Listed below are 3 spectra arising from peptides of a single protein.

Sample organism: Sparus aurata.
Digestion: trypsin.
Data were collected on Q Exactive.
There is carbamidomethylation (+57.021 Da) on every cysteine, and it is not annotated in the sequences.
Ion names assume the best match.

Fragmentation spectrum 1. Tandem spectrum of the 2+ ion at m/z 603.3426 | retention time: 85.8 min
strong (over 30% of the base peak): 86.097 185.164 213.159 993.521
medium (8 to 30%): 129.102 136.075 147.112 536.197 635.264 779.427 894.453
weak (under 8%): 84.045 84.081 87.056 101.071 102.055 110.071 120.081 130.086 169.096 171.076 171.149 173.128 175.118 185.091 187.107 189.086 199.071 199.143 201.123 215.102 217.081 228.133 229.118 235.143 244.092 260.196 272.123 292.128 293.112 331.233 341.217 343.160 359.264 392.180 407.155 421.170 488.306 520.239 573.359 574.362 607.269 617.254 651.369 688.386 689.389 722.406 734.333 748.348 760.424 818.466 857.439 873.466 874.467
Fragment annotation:
- 147.112: y1+ +K
- 260.196: y2+ +I
- 359.264: y3+ +V
- 488.306: y4+ +E
- 651.369: y5+ +Y
- 722.406: y6+ +A
- 779.427: y7+ +G
- 894.453: y8+ +D
- 993.521: y9+ +V
- 213.159: b2+ +LV
- 129.102: y1-H2O+
- 130.086: y1-NH3+
- 185.164: a2+
- 171.149: internal VV-CO
- 187.107: internal VD-CO
- 199.143: internal VV
- 201.123: internal EV-CO
- 215.102: internal VD
- 229.118: internal EV
- 244.092: internal DGA
- 272.123: internal VDG
- 292.128: internal GAY
- 293.112: internal YE
- 343.160: internal VDGA
- 392.180: internal YEV
- 407.155: internal DGAY
- 421.170: internal GAYE
- 84.045: immonium E-H2O
- 84.081: immonium K-NH3
- 86.097: immonium L/I
- 102.055: immonium E
- 136.075: immonium Y
Proposed sequence: LVVDGAYEVIK [confident]

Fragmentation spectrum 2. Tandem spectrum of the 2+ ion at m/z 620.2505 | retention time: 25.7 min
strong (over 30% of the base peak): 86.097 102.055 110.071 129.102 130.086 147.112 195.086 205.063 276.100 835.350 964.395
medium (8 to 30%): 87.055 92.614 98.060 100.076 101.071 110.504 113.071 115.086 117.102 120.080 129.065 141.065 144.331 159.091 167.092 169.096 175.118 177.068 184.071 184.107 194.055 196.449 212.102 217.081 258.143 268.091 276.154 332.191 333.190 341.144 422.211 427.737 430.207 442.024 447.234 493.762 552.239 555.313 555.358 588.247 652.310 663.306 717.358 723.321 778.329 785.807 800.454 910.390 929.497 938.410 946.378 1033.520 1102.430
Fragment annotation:
- 147.112: y1+ +K
- 333.190: y2+ +W
- 447.234: y3+ +N
- 663.306: y5+ +SE
- 778.329: y6+ +D
- 835.350: y7+ +G
- 964.395: y8+ +E
- 205.063: b2+ +M[Oxidation]G
- 276.100: b3+ +A
- 129.102: y1-H2O+
- 130.086: y1-NH3+
- 430.207: y3-NH3+
- 946.378: y8-H2O+
- 141.065: b2-CH4SO+
- 212.102: b3-CH4SO+
- 341.144: b4-CH4SO+
- 177.068: a2+
- 588.247: prec-CH4SO++
- 87.055: immonium N
- 102.055: immonium E
- 159.091: immonium W
Proposed sequence: M[Oxidation]GAEGDSENWK [confident]

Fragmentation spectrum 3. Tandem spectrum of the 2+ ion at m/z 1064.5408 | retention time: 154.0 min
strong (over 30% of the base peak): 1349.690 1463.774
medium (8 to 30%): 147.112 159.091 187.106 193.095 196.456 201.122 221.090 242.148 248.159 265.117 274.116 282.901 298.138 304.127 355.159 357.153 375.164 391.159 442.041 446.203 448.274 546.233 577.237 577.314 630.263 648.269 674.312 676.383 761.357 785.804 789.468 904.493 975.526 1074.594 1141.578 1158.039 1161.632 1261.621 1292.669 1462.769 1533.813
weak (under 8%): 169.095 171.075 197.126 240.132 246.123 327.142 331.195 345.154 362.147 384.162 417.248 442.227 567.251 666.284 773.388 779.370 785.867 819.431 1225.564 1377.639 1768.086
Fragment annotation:
- 147.112: y1+ +K
- 248.159: y2+ +T
- 448.274: y4+ +SI
- 577.314: y5+ +E
- 676.383: y6+ +V
- 789.468: y7+ +L
- 904.493: y8+ +D
- 975.526: y9+ +A
- 1074.594: y10+ +V
- 1161.632: y11+ +S
- 1292.669: y12+ +M
- 1349.690: y13+ +G
- 1462.769: y14+ +I
- 1533.813: y15+ +A
- 221.090: b2+ +GY
- 666.284: b6+
- 779.370: b7+ +I
- 304.127: b3-H2O+
- 391.159: b4-H2O+
- 577.237: b5-H2O+
- 648.269: b6-H2O+
- 761.357: b7-H2O+
- 193.095: a2+
- 169.095: internal SV-H2O
- 187.106: internal SV
- 201.122: internal SI
- 242.148: internal AIG
- 246.123: internal SW-CO
- 265.117: internal YT
- 274.116: internal SW
- 327.142: internal SWA-H2O
- 345.154: internal SWA
- 357.153: internal TSW-H2O
- 375.164: internal TSW
- 446.203: internal TSWA
- 159.091: immonium W
- 1463.774: y14+ isotope
Proposed sequence: GYTSWAIGMSVADLVESITK [fairly confident]

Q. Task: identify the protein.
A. L-lactate dehydrogenase (LDHA, A0A671XTK9).

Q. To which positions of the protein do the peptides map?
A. MGAEGDSENWK (243-253), LVVDGAYEVIK (258-268), GYTSWAIGMSVADLVESITK (271-290).

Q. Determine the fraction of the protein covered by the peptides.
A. Out of 357 residues, 42; that is 12%.